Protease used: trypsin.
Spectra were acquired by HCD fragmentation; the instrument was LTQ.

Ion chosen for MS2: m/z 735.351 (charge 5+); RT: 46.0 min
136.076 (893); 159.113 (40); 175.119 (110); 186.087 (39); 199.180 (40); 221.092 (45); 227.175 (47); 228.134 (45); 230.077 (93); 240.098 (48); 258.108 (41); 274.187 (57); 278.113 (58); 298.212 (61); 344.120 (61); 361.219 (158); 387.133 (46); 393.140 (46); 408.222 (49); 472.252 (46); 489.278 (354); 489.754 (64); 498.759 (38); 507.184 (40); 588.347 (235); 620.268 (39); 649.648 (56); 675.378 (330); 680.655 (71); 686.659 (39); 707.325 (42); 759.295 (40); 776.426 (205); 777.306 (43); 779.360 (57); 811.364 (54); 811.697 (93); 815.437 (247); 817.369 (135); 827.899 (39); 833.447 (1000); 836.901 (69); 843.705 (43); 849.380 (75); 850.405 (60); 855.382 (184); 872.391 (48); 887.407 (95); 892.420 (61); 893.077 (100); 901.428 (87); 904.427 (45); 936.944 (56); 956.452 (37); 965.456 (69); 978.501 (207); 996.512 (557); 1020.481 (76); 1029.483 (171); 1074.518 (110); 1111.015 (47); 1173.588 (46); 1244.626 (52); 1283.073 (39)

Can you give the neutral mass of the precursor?
M = (m/z − 1.00728) × 5 = 3671.719 Da.

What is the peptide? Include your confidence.
EQM(ox)EKDIQEHKFIEAGQYNDNLYGTSVQSVR (99%)

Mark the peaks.
y(8) (833.447), imm(Y) (136.076), y(9) (996.512), y(4) (489.278), y(6) (675.378), y(8)-H2O (815.437), y(5) (588.347), y(9)-H2O (978.501), y(7) (776.426), b(21)³⁺ (855.382), b(17)²⁺ (1029.483), y(3) (361.219), b(20)³⁺ (817.369), y(1) (175.119), b(22)³⁺ (893.077), int(ND) (230.077), b(14)²⁺ (901.428), b(17)-H2O²⁺ (1020.481), b(13)²⁺ (836.901), b(16)²⁺ (965.456), y(9)-H2O²⁺ (489.754), b(14)-H2O²⁺ (892.420), int(NDN) (344.120), int(YN) (278.113), y(2) (274.187), b(15)²⁺ (936.944), y(8)-H2O²⁺ (408.222), b(2)-H2O (240.098), b(18)²⁺ (1111.015), int(YND) (393.140), y(4)-NH3 (472.252), b(3)-H2O (387.133), int(NL) (228.134), int(YG) (221.092), b(6) (777.306), b(2) (258.108), int(YNDN) (507.184), b(6)-H2O (759.295), b(17)³⁺ (686.659), b(13)-H2O²⁺ (827.899), int(GQ) (186.087), y(9)²⁺ (498.759), b(16)-H2O²⁺ (956.452)

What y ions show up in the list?
y1, y2, y3, y4, y5, y6, y7, y8 and y9.